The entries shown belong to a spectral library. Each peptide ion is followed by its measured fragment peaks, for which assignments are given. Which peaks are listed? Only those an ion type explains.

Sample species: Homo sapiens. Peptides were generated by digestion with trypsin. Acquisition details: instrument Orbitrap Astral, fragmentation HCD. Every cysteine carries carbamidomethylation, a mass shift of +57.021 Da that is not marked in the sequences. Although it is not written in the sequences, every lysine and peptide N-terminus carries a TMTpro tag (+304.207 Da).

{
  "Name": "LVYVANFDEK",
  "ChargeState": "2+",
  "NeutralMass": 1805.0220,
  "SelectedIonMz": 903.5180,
  "mass_to_charge": [136.076, 186.086, 305.213, 390.305, 418.297, 451.319, 517.366, 562.348, 580.363, 652.435, 662.415, 680.429, 695.392, 779.501, 850.529, 956.495, 1027.542, 1126.601, 1289.682, 1355.717],
  "abundance": [6, 11, 44, 31, 100, 79, 60, 9, 22, 18, 22, 40, 15, 34, 7, 15, 30, 7, 8, 16],
  "assignment": ["immonium Y", "internal AN", "tag ion", "a_1", "b_1", "y_1", "b_2", "y_2-H2O", "y_2", "a_3", "b_3-H2O", "b_3", "y_3", "b_4", "b_5", "y_5", "y_6", "y_7", "y_8", "b_9"]
}
Certainty: 0.99

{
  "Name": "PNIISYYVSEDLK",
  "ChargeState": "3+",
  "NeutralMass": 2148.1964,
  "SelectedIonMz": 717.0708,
  "mass_to_charge": [136.075, 305.216, 451.320, 564.401, 601.396, 629.395, 679.427, 742.479, 811.499, 829.505, 895.499, 974.561, 992.580, 994.576, 1155.639],
  "abundance": [100, 17, 93, 25, 11, 37, 40, 16, 53, 23, 32, 13, 34, 15, 11],
  "assignment": ["immonium Y", "tag ion", "y_1", "y_2", "a_3", "b_3", "y_3", "b_4", "b_5-H2O", "b_5", "y_5", "b_6-H2O", "b_6", "y_6", "b_7"]
}
Certainty: 0.99

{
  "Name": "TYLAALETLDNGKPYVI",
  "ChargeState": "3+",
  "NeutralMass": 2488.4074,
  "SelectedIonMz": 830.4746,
  "mass_to_charge": [305.215, 360.191, 406.264, 491.284, 569.327, 604.375, 682.410, 719.400, 753.447, 824.482, 937.566, 991.063, 1000.064, 1048.605, 1066.603, 1149.643, 1395.786],
  "abundance": [40, 20, 15, 19, 21, 11, 37, 19, 54, 100, 18, 9, 10, 5, 11, 10, 5],
  "assignment": ["tag ion", "internal PYV", "b_1", "y_4", "b_2", "internal NGK", "b_3", "internal DNGK", "b_4", "b_5", "b_6", "b_13-H2O++", "b_13++", "b_14++", "b_7", "b_8-H2O", "b_10"]
}
Certainty: 0.99

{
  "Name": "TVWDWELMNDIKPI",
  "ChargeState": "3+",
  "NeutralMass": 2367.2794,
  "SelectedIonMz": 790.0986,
  "mass_to_charge": [159.092, 229.154, 230.076, 243.134, 274.117, 302.112, 305.213, 316.130, 361.117, 406.261, 505.328, 530.359, 546.392, 661.457, 663.412, 691.410, 774.536, 806.435, 992.514, 1003.612, 1070.569, 1093.568, 1103.551, 1121.557],
  "abundance": [56, 42, 4, 4, 4, 9, 34, 6, 6, 15, 28, 8, 5, 26, 3, 15, 8, 100, 30, 4, 4, 6, 5, 38],
  "assignment": ["immonium W", "y_2", "internal ND", "internal EL", "internal WD-CO", "internal WD", "tag ion", "internal WE", "internal MND", "b_1", "b_2", "internal KP", "internal IK", "y_3", "a_3", "b_3", "y_4", "b_4", "b_5", "y_6", "b_12++", "a_6", "b_6-H2O", "b_6"]
}
Certainty: 0.99

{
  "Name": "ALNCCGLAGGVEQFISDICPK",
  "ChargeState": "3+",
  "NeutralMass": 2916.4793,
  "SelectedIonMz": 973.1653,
  "mass_to_charge": [120.081, 214.118, 229.118, 233.166, 240.098, 248.139, 258.108, 261.159, 274.689, 276.134, 285.156, 286.139, 305.213, 316.149, 343.159, 348.257, 354.703, 376.252, 451.320, 463.216, 489.334, 548.373, 603.378, 690.396, 708.403, 763.413, 821.488, 923.438, 936.515, 980.460, 1023.550, 1065.551, 1093.547, 1136.625, 1164.583, 1221.608, 1278.625, 1377.694, 1506.724],
  "abundance": [9, 6, 4, 6, 12, 4, 12, 4, 4, 4, 5, 4, 9, 6, 5, 4, 4, 14, 21, 4, 16, 100, 12, 4, 39, 8, 9, 7, 7, 31, 15, 11, 22, 5, 24, 8, 13, 9, 5],
  "assignment": ["immonium F", "internal GGV", "internal VE", "internal FI-CO", "internal EQ-H2O", "internal QF-CO", "internal EQ", "internal FI", "y_2++", "internal QF", "internal AGGV", "internal GVE", "tag ion", "internal ISD", "internal GGVE", "a_1", "y_3++", "b_1", "y_1", "internal FISD", "b_2", "y_2", "b_3", "y_3-H2O", "y_3", "b_4", "y_4", "b_5", "y_5", "b_6", "y_6", "a_7", "b_7", "y_7", "b_8", "b_9", "b_10", "b_11", "b_12"]
}
Certainty: 0.99